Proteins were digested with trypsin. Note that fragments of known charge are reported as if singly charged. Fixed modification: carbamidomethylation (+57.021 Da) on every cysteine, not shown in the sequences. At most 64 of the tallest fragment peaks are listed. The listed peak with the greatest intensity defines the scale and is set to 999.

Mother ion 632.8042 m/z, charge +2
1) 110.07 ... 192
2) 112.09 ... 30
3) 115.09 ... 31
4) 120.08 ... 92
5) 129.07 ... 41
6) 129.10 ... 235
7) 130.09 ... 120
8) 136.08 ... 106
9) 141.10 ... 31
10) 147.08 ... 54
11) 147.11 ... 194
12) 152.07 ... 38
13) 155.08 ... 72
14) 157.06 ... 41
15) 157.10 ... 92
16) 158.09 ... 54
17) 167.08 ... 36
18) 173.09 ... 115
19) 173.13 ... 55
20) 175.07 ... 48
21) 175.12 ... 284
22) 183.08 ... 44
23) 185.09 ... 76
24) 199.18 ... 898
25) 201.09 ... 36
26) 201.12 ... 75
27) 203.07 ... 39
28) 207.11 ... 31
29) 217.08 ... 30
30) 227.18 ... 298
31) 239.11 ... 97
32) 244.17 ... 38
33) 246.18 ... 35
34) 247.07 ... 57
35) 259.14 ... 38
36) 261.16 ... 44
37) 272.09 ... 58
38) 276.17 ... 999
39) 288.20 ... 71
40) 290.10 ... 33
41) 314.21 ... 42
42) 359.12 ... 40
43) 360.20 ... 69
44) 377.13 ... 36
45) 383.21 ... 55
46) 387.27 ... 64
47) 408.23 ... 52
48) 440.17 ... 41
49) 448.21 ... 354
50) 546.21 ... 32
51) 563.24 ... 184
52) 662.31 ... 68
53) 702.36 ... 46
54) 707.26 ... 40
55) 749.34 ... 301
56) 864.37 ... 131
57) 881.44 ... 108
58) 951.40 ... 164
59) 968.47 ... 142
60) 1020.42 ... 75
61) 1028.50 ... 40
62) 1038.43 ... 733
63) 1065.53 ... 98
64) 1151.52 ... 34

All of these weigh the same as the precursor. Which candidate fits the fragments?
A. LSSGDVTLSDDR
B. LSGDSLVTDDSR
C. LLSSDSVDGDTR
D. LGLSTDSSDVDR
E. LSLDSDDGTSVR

Option C.

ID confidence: secure
Fragment assignments:
276.17  y2
199.18  a2
1038.43  y10
448.21  y4
749.34  y7
227.18  b2
175.12  y1
563.24  y5
951.40  y9
864.37  y8
1020.42  y10-H2O
201.12  internal LS
662.31  y6
272.09  internal SSD-H2O
173.13  internal LS-CO
158.09  y1-NH3
147.08  internal SS-CO
175.07  internal SS
702.36  b7
314.21  b3
157.06  internal SS-H2O
203.07  internal SD
259.14  y2-NH3
1151.52  y11
290.10  internal SSD
546.21  y5-NH3
112.09  Imm-R-NH3
217.08  internal DT